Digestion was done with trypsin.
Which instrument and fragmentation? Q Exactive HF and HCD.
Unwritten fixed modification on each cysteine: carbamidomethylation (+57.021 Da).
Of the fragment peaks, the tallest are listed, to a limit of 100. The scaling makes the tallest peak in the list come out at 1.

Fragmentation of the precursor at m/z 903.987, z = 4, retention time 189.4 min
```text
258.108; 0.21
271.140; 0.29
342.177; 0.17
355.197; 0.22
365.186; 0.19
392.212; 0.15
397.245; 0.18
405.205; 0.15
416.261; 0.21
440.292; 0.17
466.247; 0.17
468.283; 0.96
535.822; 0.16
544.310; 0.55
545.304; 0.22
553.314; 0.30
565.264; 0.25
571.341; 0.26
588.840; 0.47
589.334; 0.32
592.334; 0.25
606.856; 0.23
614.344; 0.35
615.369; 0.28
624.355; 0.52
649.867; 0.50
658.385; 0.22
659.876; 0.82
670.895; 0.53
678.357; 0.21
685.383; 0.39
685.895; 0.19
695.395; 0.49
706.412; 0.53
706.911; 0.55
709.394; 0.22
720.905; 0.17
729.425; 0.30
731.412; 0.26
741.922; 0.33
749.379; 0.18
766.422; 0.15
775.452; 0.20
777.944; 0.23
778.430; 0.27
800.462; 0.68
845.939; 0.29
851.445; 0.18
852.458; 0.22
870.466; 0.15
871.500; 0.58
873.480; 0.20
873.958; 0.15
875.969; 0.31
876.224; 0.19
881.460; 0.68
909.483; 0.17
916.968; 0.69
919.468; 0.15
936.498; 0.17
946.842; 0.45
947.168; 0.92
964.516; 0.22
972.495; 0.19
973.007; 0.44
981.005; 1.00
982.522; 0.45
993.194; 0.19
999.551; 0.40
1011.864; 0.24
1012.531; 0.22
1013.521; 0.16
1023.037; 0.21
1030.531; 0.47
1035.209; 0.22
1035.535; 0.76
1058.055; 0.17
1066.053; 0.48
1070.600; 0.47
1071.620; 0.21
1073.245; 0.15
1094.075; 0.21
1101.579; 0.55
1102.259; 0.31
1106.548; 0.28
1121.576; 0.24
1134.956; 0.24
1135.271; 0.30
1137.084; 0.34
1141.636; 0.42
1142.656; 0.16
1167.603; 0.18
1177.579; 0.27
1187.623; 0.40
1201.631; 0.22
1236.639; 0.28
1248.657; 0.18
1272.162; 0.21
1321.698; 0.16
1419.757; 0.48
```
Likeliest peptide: unassigned
Precursor neutral mass: 3611.919 Da